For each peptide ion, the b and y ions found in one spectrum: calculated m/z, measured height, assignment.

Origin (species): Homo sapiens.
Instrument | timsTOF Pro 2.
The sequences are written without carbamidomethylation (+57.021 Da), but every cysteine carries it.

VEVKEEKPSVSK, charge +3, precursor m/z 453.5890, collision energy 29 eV
- 229.118 ... 11 <b2>
- 234.145 ... 15 <y2>
- 328.187 ... 16 <b3>
- 333.213 ... 33 <y3>
- 387.721 ... 17 <y7++>
- 420.245 ... 21 <y4>
- 452.243 ... 9 <y8++>
- 456.282 ... 16 <b4>
- 516.290 ... 100 <y9++>
- 517.298 ... 72 <y5>
- 565.824 ... 11 <y10++>
- 585.324 ... 13 <b5>
- 606.827 ... 20 <b11++>
- 630.346 ... 34 <y11++>
- 645.393 ... 11 <y6>
- 714.367 ... 13 <b6>
- 774.436 ... 6 <y7>
- 842.462 ... 9 <b7>
- 903.478 ... 40 <y8>
- 939.515 ... 2 <b8>
- 1026.547 ... 11 <b9>
- 1031.573 ... 11 <y9>

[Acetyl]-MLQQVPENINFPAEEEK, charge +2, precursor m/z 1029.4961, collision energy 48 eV
- 287.142 ... 33 <b2>
- 415.201 ... 94 <b3>
- 543.260 ... 50 <b4>
- 642.328 ... 44 <b5>
- 702.330 ... 100 <y6>
- 849.399 ... 10 <y7>
- 963.442 ... 10 <y8>
- 1095.550 ... 46 <b9>
- 1190.569 ... 51 <y10>
- 1356.662 ... 9 <b11>
- 1416.664 ... 100 <y12>
- 1515.733 ... 32 <y13>
- 1643.791 ... 55 <y14>

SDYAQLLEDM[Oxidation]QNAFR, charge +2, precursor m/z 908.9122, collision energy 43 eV
- 322.187 ... 74 <y2>
- 366.130 ... 27 <b3>
- 393.224 ... 54 <y3>
- 437.167 ... 58 <b4>
- 507.267 ... 18 <y4>
- 565.225 ... 52 <b5>
- 635.326 ... 26 <y5>
- 678.309 ... 87 <b6>
- 782.361 ... 32 <y6>
- 791.393 ... 43 <b7>
- 897.388 ... 81 <y7>
- 920.436 ... 33 <b8>
- 1026.431 ... 100 <y8>
- 1035.463 ... 41 <b9>
- 1139.515 ... 75 <y9>
- 1182.498 ... 27 <b10>
- 1252.599 ... 62 <y10>
- 1310.557 ... 37 <b11>
- 1380.658 ... 36 <y11>
- 1424.600 ... 40 <b12>
- 1495.637 ... 16 <b13>

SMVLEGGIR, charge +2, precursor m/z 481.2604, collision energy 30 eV
- 318.148 ... 48 <b3>
- 345.224 ... 46 <y3>
- 402.246 ... 100 <y4>
- 531.289 ... 29 <y5>
- 644.373 ... 12 <y6>
- 743.441 ... 28 <y7>
- 787.402 ... 23 <b8>
- 874.482 ... 25 <y8>

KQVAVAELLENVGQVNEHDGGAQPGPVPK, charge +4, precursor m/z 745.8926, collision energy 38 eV
- 297.684 ... 88 <y6++>
- 356.229 ... 68 <b3>
- 420.253 ... 91 <b8++>
- 427.266 ... 38 <b4>
- 440.287 ... 55 <y4>
- 476.795 ... 42 <b9++>
- 526.335 ... 87 <b5>
- 541.316 ... 55 <b10++>
- 594.361 ... 56 <y6>
- 597.372 ... 66 <b6>
- 647.872 ... 73 <b12++>
- 676.383 ... 84 <b13++>
- 701.839 ... 67 <y14++>
- 726.414 ... 79 <b7>
- 740.412 ... 63 <b14++>
- 751.373 ... 69 <y15++>
- 789.946 ... 64 <b15++>
- 815.403 ... 64 <y16++>
- 839.499 ... 74 <b8>
- 843.913 ... 100 <y17++>
- 850.478 ... 8 <y9>
- 893.448 ... 35 <y18++>
- 907.500 ... 43 <y10>
- 950.469 ... 72 <y19++>
- 952.583 ... 47 <b9>
- 1014.990 ... 60 <y20++>
- 1022.527 ... 84 <y11>
- 1071.532 ... 60 <y21++>
- 1081.625 ... 35 <b10>
- 1128.074 ... 38 <y22++>
- 1159.585 ... 51 <y12>
- 1192.596 ... 71 <y23++>
- 1195.668 ... 33 <b11>

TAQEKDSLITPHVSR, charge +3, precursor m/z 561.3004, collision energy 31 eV
- 249.643 ... 45 <y4++>
- 262.151 ... 41 <y2>
- 298.169 ... 60 <y5++>
- 301.151 ... 36 <b3>
- 348.693 ... 44 <y6++>
- 361.219 ... 51 <y3>
- 437.219 ... 49 <b8++>
- 498.278 ... 70 <y4>
- 505.293 ... 48 <y9++>
- 544.285 ... 52 <b10++>
- 558.288 ... 22 <b5>
- 595.331 ... 100 <y5>
- 626.854 ... 61 <y11++>
- 661.341 ... 33 <b12++>
- 673.315 ... 49 <b6>
- 691.375 ... 40 <y12++>
- 696.379 ... 30 <y6>
- 755.405 ... 52 <y13++>
- 760.347 ... 35 <b7>
- 790.923 ... 21 <y14++>
- 809.463 ... 22 <y7>
- 873.431 ... 27 <b8>
- 922.547 ... 30 <y8>
- 986.515 ... 45 <b9>
- 1009.579 ... 25 <y9>
- 1087.563 ... 34 <b10>
- 1124.606 ... 25 <y10>

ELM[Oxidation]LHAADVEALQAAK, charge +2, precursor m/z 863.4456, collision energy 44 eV
- 417.246 ... 86 <y4>
- 503.253 ... 45 <b4>
- 640.312 ... 55 <b5>
- 711.349 ... 84 <b6>
- 730.409 ... 67 <y7>
- 782.387 ... 74 <b7>
- 829.478 ... 37 <y8>
- 944.505 ... 49 <y9>
- 996.482 ... 39 <b9>
- 1015.542 ... 50 <y10>
- 1086.579 ... 100 <y11>
- 1196.562 ... 63 <b11>
- 1223.638 ... 47 <y12>
- 1309.646 ... 49 <b12>
- 1508.741 ... 28 <b14>

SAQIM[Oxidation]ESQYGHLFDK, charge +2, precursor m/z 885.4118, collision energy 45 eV
- 287.135 ... 87 <b3>
- 409.208 ... 61 <y3>
- 547.254 ... 93 <b5>
- 763.329 ... 33 <b7>
- 879.436 ... 31 <y7>
- 1007.495 ... 61 <y8>
- 1094.526 ... 51 <y9>
- 1223.569 ... 100 <y10>
- 1370.604 ... 9 <y11>